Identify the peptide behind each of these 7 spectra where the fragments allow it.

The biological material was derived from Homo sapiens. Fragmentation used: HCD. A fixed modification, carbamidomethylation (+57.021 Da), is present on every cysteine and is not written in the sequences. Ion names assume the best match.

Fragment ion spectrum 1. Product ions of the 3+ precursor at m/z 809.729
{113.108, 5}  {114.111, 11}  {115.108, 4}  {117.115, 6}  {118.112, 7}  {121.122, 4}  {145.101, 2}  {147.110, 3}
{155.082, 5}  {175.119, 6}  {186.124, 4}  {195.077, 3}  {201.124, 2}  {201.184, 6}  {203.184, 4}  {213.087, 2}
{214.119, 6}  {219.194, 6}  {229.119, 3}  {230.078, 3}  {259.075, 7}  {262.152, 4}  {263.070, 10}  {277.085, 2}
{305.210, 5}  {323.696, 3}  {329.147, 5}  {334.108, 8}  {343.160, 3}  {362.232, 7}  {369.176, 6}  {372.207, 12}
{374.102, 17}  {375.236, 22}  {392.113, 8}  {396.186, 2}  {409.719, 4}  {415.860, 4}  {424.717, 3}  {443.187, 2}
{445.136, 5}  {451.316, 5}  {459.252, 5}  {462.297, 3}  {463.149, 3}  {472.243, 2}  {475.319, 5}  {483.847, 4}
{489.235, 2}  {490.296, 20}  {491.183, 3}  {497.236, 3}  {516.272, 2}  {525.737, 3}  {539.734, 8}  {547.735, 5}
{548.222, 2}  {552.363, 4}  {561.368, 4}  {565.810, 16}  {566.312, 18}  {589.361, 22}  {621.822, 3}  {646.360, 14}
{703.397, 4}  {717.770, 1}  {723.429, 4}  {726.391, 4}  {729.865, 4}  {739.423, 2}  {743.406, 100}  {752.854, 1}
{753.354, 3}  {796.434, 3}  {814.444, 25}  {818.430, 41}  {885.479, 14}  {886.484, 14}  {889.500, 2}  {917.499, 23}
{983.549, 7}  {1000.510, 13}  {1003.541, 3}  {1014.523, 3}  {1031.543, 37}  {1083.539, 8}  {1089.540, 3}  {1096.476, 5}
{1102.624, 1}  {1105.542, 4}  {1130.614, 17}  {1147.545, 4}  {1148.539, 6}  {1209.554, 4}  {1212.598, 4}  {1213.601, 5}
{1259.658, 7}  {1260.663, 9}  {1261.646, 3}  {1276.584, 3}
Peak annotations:
* 175.119 = y(1)
* 214.119 = internal VGG
* 230.078 = internal GGD
* 262.152 = y(2)
* 329.147 = internal VGGD
* 369.176 = internal PGVD
* 372.207 = y(7)++
* 375.236 = y(3)
* 646.360 = y(6)
* 739.423 = b(8)
* 743.406 = y(7)
* 796.434 = y(8)-H2O
* 814.444 = y(8)
* 885.479 = y(9)
* 886.484 = y(9) 13C
* 1000.510 = y(10)
* 1083.539 = b(22)++
Peptide call: ALRGQVGGDVN(+0.98)VEMDAAPGVDLSR (weak); alternatively ALRGQVGGDVNVEMDAAPGVDLSR at M+1 (weak)
Protein: Keratin, type I cytoskeletal 14 (KRT14, P02533)

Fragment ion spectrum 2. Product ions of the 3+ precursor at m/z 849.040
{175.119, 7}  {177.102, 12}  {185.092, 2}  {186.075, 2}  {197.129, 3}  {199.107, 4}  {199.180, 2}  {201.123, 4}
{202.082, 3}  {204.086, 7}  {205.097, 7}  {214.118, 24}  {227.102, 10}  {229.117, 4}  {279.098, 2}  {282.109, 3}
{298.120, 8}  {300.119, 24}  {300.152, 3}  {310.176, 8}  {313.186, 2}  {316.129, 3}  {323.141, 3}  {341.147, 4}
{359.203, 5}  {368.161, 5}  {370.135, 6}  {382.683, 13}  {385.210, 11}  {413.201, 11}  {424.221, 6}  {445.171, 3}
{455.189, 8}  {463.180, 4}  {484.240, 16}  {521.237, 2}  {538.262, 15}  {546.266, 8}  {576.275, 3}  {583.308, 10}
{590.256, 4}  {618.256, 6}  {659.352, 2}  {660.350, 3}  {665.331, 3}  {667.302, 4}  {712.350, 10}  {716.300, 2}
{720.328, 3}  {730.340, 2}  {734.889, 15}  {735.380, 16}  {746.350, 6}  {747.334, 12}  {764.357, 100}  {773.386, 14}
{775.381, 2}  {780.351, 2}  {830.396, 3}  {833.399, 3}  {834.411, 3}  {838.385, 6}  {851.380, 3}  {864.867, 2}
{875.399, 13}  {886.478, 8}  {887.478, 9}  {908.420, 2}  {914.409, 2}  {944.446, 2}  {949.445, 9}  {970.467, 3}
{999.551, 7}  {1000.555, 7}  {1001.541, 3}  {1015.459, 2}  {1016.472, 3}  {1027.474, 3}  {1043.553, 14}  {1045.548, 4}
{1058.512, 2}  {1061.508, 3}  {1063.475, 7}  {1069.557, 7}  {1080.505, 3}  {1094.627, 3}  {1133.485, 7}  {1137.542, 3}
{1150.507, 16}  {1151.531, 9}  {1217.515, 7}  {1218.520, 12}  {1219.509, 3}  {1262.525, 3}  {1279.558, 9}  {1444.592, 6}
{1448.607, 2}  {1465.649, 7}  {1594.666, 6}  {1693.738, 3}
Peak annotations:
* 282.109 = internal PSD-H2O
* 300.119 = internal PSD
* 310.176 = y(2)
* 341.147 = internal PEN
* 382.683 = y(6)++
* 413.201 = internal PSDI
* 424.221 = y(3)
* 445.171 = internal EWE
* 455.189 = internal PENN
* 463.180 = internal YPSD
* 521.237 = y(4)-NH3
* 538.262 = y(4)
* 618.256 = internal PENNY
* 667.302 = y(5)
* 746.350 = y(6)-H2O
* 747.334 = b(6)-H2O
* 764.357 = y(6)
* 838.385 = y(14)-H2O++
* 875.399 = y(7)-NH3
* 949.445 = y(8)
* 1063.475 = y(9)
* 1080.505 = b(9)
* 1133.485 = y(10)-NH3
* 1150.507 = y(10)
* 1262.525 = y(11)-NH3
* 1279.558 = y(11)
* 1448.607 = y(12)-NH3
* 1465.649 = y(12)
* 1594.666 = y(13)
* 1693.738 = y(14)
Peptide call: (+42.01)-FYPSDISVEWESNGQPENNYK (very strong)
Cleavages seen: 12 of 20; Protein: Immunoglobulin heavy constant gamma 2 (IGHG2, P01859)

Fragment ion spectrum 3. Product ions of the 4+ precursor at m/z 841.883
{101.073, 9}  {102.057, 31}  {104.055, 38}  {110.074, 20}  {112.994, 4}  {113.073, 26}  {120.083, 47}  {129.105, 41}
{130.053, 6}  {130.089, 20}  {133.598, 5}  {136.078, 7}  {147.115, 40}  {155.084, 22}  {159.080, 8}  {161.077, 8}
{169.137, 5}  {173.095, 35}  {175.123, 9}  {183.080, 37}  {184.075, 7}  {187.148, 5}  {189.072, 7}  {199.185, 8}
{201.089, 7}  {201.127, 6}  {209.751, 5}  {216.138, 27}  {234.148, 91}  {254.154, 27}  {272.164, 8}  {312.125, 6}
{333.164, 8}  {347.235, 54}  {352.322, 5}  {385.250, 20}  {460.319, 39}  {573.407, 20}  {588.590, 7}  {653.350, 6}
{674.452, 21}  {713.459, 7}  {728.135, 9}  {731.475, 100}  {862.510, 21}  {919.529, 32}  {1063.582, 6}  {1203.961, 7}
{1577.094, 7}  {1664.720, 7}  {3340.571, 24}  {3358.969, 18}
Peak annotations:
* 101.073 = Imm-Q
* 102.057 = Imm-E
* 104.055 = Imm-M
* 110.074 = Imm-H
* 120.083 = Imm-F
* 129.105 = y(1)-H2O
* 130.089 = y(1)-NH3
* 147.115 = y(1)
* 159.080 = internal GT
* 161.077 = internal GM-CO
* 189.072 = internal GM
* 201.127 = internal SL
* 216.138 = y(2)-H2O
* 234.148 = y(2)
* 254.154 = internal GTL-H2O
* 272.164 = internal GTL
* 347.235 = y(3)
* 385.250 = internal GTLL
* 460.319 = y(4)
* 573.407 = y(5)
* 674.452 = y(6)
* 713.459 = y(7)-H2O
* 731.475 = y(7)
* 862.510 = y(8)
* 919.529 = y(9)
* 1063.582 = y(11)
Peptide call: (+43.01)-CEHCDCLQGFQLTHSLGGGTGSGMGTLLISK (strong)
Cleavages seen: 10 of 30; Protein: Tubulin beta-6 chain (TUBB6, Q9BUF5)

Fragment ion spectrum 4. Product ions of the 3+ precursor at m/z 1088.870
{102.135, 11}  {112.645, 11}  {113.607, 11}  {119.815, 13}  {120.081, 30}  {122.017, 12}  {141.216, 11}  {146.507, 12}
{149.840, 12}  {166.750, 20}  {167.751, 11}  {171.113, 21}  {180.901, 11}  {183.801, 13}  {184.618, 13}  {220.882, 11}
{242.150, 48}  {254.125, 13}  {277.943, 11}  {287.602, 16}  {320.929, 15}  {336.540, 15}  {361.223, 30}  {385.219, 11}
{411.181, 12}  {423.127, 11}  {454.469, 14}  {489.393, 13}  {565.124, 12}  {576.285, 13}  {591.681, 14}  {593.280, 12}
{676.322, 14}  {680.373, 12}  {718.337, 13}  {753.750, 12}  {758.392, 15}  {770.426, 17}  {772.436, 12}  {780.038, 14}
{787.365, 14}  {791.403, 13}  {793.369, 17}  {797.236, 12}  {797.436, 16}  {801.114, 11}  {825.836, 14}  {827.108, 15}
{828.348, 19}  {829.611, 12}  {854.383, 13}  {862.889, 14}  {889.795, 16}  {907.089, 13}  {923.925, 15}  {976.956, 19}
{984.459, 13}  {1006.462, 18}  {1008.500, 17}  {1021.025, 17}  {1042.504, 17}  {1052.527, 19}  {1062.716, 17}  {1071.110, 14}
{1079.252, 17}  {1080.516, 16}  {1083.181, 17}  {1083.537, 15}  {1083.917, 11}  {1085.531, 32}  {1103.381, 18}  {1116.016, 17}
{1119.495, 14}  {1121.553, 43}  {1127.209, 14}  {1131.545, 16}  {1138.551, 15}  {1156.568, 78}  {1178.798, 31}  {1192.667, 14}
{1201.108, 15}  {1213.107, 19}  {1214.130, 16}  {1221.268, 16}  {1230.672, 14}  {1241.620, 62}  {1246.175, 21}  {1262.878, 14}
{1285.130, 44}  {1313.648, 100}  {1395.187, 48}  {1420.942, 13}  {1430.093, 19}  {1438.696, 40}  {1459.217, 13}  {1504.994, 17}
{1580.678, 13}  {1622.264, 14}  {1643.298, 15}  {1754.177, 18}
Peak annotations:
* 120.081 = Imm-F
* 171.113 = b(2)
* 242.150 = b(3)
* 1083.181 = precursor-NH3+++
* 1085.531 = y(20)++
* 1156.568 = y(22)++
* 1213.107 = y(23)++
* 1241.620 = y(24)++
* 1285.130 = y(25)++
* 1313.648 = y(26)++
* 1395.187 = y(27)++
* 1438.696 = y(28)++
Peptide call: IGAFSYGSGLAASFFSFRVSQ(+0.98)DAAPGSPLDKL (strong)
Cleavages seen: 10 of 31; Protein: Hydroxymethylglutaryl-CoA synthase, mitochondrial (HMGCS2, P54868)

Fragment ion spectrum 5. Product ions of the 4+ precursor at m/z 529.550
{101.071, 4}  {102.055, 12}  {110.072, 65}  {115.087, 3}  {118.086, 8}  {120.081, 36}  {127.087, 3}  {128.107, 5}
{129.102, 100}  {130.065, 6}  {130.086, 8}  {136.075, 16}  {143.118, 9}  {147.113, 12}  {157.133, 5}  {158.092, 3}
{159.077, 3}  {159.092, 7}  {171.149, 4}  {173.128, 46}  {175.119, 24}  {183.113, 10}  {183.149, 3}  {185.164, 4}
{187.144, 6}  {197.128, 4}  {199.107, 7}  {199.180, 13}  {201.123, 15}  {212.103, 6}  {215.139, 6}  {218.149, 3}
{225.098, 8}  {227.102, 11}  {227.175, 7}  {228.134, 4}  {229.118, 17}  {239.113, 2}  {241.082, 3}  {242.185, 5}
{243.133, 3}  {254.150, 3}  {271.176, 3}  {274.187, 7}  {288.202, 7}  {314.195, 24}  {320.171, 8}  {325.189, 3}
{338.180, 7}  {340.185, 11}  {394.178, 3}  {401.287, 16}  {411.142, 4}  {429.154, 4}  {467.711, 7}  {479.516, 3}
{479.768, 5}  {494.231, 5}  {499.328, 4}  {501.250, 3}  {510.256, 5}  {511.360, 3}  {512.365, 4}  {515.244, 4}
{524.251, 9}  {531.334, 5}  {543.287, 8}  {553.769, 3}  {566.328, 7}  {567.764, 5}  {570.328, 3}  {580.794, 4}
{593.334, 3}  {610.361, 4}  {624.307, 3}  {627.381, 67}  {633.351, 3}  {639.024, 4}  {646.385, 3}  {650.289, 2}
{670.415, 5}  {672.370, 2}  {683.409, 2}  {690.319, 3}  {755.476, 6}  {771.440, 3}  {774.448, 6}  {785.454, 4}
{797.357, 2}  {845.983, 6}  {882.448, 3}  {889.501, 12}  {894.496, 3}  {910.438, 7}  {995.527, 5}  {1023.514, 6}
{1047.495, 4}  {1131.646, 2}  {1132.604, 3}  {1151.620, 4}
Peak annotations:
* 102.055 = Imm-E
* 110.072 = Imm-H
* 120.081 = Imm-F
* 158.092 = y(1)-NH3
* 173.128 = a(2)
* 175.119 = y(1)
* 183.113 = b(2)-H2O
* 199.107 = internal PE-CO
* 199.180 = internal LL-CO
* 201.123 = b(2)
* 215.139 = internal EL-CO
* 225.098 = internal HS
* 227.102 = internal PE
* 227.175 = internal LL
* 242.185 = internal LK
* 243.133 = internal EL
* 271.176 = y(2)-NH3
* 288.202 = y(2)
* 314.195 = y(5)++
* 320.171 = b(3)-H2O
* 338.180 = b(3)
* 340.185 = internal PEL
* 401.287 = y(3)
* 479.516 = y(16)++++
* 479.768 = y(16)++++ 13C
* 494.231 = b(9)++
* 567.764 = b(10)++
* 593.334 = y(15)+++
* 610.361 = y(5)-NH3
* 624.307 = b(11)++
* 627.381 = y(5)
* 639.024 = y(16)+++
* 755.476 = y(6)
* 845.983 = y(14)++
* 889.501 = y(15)++
Peptide call: SIHSSGFRDFLLKPELLR (very strong)
Cleavages seen: 11 of 17

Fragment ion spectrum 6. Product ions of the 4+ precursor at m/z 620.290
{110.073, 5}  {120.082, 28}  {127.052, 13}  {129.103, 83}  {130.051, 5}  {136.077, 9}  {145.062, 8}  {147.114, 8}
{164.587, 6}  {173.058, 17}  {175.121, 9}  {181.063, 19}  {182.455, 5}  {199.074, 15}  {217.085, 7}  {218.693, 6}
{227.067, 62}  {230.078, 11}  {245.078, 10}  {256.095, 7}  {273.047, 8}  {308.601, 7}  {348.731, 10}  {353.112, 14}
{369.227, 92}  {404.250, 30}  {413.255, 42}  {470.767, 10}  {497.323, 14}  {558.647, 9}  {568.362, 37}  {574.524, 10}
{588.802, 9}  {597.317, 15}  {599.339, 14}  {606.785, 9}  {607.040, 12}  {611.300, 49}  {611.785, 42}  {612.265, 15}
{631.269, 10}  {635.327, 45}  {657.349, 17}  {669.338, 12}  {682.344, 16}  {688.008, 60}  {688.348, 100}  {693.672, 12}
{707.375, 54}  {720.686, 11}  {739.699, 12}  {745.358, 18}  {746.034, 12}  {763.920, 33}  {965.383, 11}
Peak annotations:
* 120.082 = Imm-F
* 145.062 = internal DG-CO
* 173.058 = internal DG
* 175.121 = y(1)
* 217.085 = a(2)
* 227.067 = b(2)-H2O
* 230.078 = internal GDG
* 245.078 = b(2)
* 348.731 = y(6)++
* 369.227 = y(3)
* 404.250 = y(7)-H2O++
* 413.255 = y(7)++
* 470.767 = y(8)++
* 497.323 = y(4)
* 568.362 = y(5)
* 599.339 = y(10)++
* 635.327 = y(16)+++
* 688.008 = y(18)+++
* 688.348 = y(18)+++ 13C
* 707.375 = y(12)++
* 745.358 = y(20)+++
* 763.920 = y(13)++
Peptide call: EDGDGTDDFLTDKEDEKAKPPR (very strong)
Cleavages seen: 13 of 21; Protein: Surfeit locus protein 2 (SURF2, Q15527)

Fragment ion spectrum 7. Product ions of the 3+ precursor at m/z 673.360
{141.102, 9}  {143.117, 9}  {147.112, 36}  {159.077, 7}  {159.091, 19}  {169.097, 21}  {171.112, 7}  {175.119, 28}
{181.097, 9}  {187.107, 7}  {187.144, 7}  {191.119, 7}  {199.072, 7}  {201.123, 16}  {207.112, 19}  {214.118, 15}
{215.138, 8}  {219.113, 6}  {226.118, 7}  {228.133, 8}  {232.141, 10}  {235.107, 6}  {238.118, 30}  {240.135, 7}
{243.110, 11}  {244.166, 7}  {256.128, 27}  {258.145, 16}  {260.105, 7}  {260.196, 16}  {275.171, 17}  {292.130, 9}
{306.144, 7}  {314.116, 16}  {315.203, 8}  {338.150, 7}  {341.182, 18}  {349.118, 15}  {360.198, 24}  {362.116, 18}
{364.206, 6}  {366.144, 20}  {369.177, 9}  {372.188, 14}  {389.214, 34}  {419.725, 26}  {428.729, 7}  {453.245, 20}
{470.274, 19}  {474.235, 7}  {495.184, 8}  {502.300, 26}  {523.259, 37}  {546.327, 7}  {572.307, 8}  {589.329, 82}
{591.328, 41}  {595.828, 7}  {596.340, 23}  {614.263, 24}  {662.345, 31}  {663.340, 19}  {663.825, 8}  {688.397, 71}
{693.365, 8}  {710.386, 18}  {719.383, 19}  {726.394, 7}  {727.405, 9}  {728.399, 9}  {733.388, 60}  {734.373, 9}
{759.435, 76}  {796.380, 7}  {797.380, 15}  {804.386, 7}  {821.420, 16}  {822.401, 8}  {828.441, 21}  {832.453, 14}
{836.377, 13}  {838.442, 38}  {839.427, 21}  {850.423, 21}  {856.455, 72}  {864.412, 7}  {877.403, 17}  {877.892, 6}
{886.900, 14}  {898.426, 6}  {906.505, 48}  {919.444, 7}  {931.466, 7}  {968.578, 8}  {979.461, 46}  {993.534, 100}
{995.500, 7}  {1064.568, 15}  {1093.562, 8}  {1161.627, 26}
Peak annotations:
* 141.102 = internal PA-CO
* 143.117 = internal GL-CO
* 147.112 = y(1)
* 159.077 = internal AS
* 169.097 = internal PA
* 171.112 = internal GL
* 187.107 = internal VS
* 191.119 = internal FA-CO
* 199.072 = b(2)-H2O
* 201.123 = y(2)-NH3
* 207.112 = internal SF-CO
* 214.118 = internal VN
* 219.113 = internal FA
* 226.118 = internal QP
* 228.133 = internal LN
* 235.107 = internal SF
* 238.118 = internal PAS-H2O
* 243.110 = internal NQ
* 256.128 = internal PAS
* 258.145 = b(5)++
* 275.171 = y(3)
* 306.144 = internal ASF
* 369.177 = b(4)-H2O
* 372.188 = y(4)-NH3
* 389.214 = y(4)
* 419.725 = b(8)-H2O++
* 428.729 = b(8)++
* 470.274 = internal KVNQ
* 474.235 = internal PASFA
* 502.300 = y(5)
* 572.307 = y(6)-NH3
* 589.329 = y(6)
* 596.340 = b(6)-H2O
* 688.397 = y(7)
* 693.365 = y(14)-H2O++
* 710.386 = b(7)-H2O
* 728.399 = b(7)
* 759.435 = y(8)
* 838.442 = b(8)-H2O
* 839.427 = b(8)-NH3
* 856.455 = b(8)
* 906.505 = y(9)
* 993.534 = y(10)
* 1064.568 = y(11)
* 1093.562 = b(11)-H2O
* 1161.627 = y(12)
Peptide call: ESGLKVNQPASFAVSLNGAK at M+1 (strong)
Cleavages seen: 13 of 19; Protein: Filamin-A (FLNA, P21333)